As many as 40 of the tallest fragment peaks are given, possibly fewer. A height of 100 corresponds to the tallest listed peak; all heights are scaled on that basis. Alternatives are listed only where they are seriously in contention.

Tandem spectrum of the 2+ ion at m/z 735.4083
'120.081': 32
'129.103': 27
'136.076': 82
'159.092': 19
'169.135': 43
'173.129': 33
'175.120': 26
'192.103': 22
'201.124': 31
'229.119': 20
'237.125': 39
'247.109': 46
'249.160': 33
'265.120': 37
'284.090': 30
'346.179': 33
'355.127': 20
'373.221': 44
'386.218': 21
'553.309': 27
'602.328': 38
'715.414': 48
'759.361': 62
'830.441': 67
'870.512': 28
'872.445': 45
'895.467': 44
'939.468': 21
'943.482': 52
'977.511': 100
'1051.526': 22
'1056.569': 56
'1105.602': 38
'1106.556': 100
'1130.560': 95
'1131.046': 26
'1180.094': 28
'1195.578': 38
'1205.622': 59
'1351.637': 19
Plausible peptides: {"SLGGVLALGQGMPNR": "90%"}
PTMs: none
Monoisotopic mass: 1468.7820 Da
Mass error: +13.6 ppm
Matched intensity: 20%
Source protein: Anti-sigma factor N-terminus (DEACI_0343, A0A8S0XAD8)
Position in protein: 263-277
Protein's organism: Acididesulfobacillus acetoxydans
Annotated peaks:
a2 173.129
y1 175.120
b2 201.124
y3 386.218
y7 759.361
y8 872.445
y9 943.482
y10 1056.569
Probably mixed in: YTVEFDLTQPTR/2 at m/z 735.37, with b2 265.120, y3 373.221, y5 602.328, y6 715.414, y7 830.441, y8 977.511, y9 1106.556, y10 1205.622

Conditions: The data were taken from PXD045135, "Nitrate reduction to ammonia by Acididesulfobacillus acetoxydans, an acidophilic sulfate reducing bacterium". The sample was prepared from Acididesulfobacillus acetoxydans. Conditions of this sample: strain: DSM 29876; material: cells; medium: anoxic basal medium with glycerol and yeast extract; time: mid-exponential phase; treatment: nitrate as electron acceptor (20 mM nitrate). Proteins were subjected to digestion with trypsin. The instrument was Orbitrap Exploris 480, and the fragmentation method was HCD.